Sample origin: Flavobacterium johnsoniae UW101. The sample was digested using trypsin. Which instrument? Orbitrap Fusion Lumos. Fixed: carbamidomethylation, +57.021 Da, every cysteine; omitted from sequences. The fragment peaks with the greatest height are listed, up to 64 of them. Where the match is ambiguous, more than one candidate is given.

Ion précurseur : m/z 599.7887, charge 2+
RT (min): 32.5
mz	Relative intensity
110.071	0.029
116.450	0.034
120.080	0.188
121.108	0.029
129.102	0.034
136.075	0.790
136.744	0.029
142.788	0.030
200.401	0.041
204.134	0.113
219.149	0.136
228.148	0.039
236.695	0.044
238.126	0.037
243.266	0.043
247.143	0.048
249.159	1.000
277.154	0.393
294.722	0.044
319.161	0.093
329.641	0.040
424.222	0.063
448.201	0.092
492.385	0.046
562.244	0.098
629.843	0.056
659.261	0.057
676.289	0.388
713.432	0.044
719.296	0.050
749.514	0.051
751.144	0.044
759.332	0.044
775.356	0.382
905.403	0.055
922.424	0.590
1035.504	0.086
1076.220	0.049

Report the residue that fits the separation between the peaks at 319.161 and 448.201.
gap=129.040; residue=glutamate (E); residue mass=129.043

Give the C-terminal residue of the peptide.
The residue is lysine (K).

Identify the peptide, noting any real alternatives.
YLFVNNEDGK
P(correct): 0.99

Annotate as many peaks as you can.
[(120.080, "Imm-F"), (129.102, "y1-H2O"), (136.075, "Imm-Y"), (204.134, "y2"), (219.149, "internal-FV-CO"), (247.143, "internal-FV"), (249.159, "a2"), (277.154, "b2"), (319.161, "y3"), (329.641, "y6-H2O++"), (424.222, "b3"), (448.201, "y4"), (562.244, "y5"), (659.261, "y6-NH3"), (676.289, "y6"), (775.356, "y7"), (905.403, "y8-NH3"), (922.424, "y8"), (1035.504, "y9")]

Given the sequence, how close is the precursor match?
The theoretical value, m/z 599.7906, yields a relative error of -3.1 ppm.

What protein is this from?
Hypothetical lipoprotein (Fjoh_0849, A5FLN3), residues 123 to 132.